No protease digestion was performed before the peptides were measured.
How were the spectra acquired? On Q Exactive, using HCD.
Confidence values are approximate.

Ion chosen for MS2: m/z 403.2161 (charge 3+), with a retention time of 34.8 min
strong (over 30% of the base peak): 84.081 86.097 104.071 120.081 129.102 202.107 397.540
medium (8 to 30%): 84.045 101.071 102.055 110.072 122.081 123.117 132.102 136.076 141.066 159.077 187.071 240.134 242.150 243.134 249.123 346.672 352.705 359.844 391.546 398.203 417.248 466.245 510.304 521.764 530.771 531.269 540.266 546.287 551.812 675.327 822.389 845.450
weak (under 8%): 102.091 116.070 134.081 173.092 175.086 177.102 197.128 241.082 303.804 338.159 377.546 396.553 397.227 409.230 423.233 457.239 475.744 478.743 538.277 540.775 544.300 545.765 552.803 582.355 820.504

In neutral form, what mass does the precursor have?
It is 1206.626 Da, since (m/z − 1.00728) × 3 gives that value.

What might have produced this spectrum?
{"KEKFEEERL": 0.99}

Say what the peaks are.
132.102 y1
417.248 y3
546.287 y4
675.327 y5
822.389 y6
475.744 y7^2
540.266 y8^2
531.269 y8-H2O^2
240.134 b2-H2O
397.540 prec-NH3^3
84.045 imm E-H2O
84.081 imm K-NH3
86.097 imm L/I
102.055 imm E
120.081 imm F

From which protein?
Kinesin-like protein KIF16B (KIF16B, Q96L93), residues 676 to 684.

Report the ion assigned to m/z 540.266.
The ion y8^2 accounts for m/z 540.266: the last 8 residues (EKFEEERL), charge 2+.